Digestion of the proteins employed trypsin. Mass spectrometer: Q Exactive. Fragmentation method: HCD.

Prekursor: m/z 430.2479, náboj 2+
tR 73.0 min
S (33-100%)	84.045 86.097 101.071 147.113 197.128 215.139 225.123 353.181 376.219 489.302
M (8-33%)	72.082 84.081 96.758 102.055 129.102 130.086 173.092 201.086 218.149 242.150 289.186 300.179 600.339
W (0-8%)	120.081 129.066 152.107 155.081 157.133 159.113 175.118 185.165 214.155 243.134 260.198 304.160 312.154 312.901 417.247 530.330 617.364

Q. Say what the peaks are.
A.
y1	147.113
y2	218.149
y3	289.186
y4	376.219
y5	489.302
y6	617.364
b2	243.134
y1-H2O	129.102
y1-NH3	130.086
y6-NH3	600.339
y6-H2O^2	300.179
b2-H2O	225.123
b3-H2O	353.181
a1	102.055
a2	215.139
int. LQ-CO	214.155
int. LQ	242.150
E-H2O immonium	84.045
K-NH3 immonium	84.081
L/I immonium	86.097
Q immonium	101.071

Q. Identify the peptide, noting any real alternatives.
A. ELQISAAK, almost certain, 99%

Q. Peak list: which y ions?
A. y1, y2, y3, y4, y5 and y6.

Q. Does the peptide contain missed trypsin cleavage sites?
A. Missed sites: 0.

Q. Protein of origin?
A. 40S ribosomal protein S7 (TRIADDRAFT_63335, B3S2P5, Trichoplax adhaerens), residues 42 to 49 (not unique: other genes encoding it, 1).

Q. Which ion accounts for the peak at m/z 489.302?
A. m/z 489.302 is assigned as y5, that is, the last 5 residues (ISAAK), charge 1+.